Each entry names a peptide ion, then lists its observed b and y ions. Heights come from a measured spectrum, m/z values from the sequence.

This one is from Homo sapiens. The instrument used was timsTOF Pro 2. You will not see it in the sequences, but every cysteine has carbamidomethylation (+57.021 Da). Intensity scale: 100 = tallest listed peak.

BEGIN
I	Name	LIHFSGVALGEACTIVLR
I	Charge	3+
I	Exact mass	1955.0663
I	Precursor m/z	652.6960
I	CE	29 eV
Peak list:
> 288.20	57 <y2>
> 387.27	36 <y3>
> 469.78	50 <b9²⁺>
> 498.29	28 <b10²⁺>
> 500.36	19 <y4>
> 509.77	35 <y9²⁺>
> 562.81	59 <b11²⁺>
> 566.31	18 <y10²⁺>
> 598.33	56 <b12²⁺>
> 598.33	48 <b5>
> 601.40	72 <y5>
> 655.36	37 <b6>
> 754.42	27 <b7>
> 761.43	100 <y6>
> 825.46	45 <b8>
> 832.47	80 <y7>
> 938.55	36 <b9>
> 961.51	57 <y8>
> 995.57	31 <b10>
> 1018.53	24 <y9>
> 1124.61	36 <b11>
> 1131.62	28 <y10>
> 1195.65	22 <b12>
END

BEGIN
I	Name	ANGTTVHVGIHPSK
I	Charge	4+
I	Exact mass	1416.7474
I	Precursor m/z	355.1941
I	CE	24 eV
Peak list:
> 331.20	47 <y3>
> 437.75	100 <y8²⁺>
> 544.29	38 <b11²⁺>
> 581.34	12 <y5>
> 588.33	63 <y11²⁺>
> 638.36	60 <y6>
> 737.43	29 <y7>
> 874.49	48 <y8>
END

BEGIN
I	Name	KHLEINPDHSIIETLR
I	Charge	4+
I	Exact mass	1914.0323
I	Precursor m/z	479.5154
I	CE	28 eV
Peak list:
> 288.20	69 <y2>
> 389.25	63 <y3>
> 484.78	100 <y8²⁺>
> 508.29	53 <b4>
> 518.29	61 <y4>
> 542.29	77 <y9²⁺>
> 542.78	74 <b9²⁺>
> 586.30	57 <b10²⁺>
> 590.82	64 <y10²⁺>
> 621.37	56 <b5>
> 631.38	25 <y5>
> 647.84	97 <y11²⁺>
> 699.38	73 <b12²⁺>
> 744.46	59 <y6>
> 831.49	30 <y7>
> 968.55	18 <y8>
> 1083.58	27 <y9>
END

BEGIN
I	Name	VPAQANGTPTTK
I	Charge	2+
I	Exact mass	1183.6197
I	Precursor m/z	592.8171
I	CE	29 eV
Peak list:
> 396.22	65 <b4>
> 446.26	66 <y4>
> 581.30	36 <b6>
> 604.33	100 <y6>
> 718.37	46 <y7>
> 739.37	68 <b8>
> 789.41	64 <y8>
> 917.47	51 <y9>
> 937.47	83 <b10>
> 988.51	76 <y10>
END

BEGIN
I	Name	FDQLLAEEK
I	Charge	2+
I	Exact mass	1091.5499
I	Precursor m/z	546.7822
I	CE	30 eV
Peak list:
> 391.16	77 <b3>
> 405.20	72 <y3>
> 476.24	31 <y4>
> 504.25	100 <b4>
> 589.32	64 <y5>
> 702.40	57 <y6>
> 830.46	52 <y7>
> 945.49	42 <y8>
END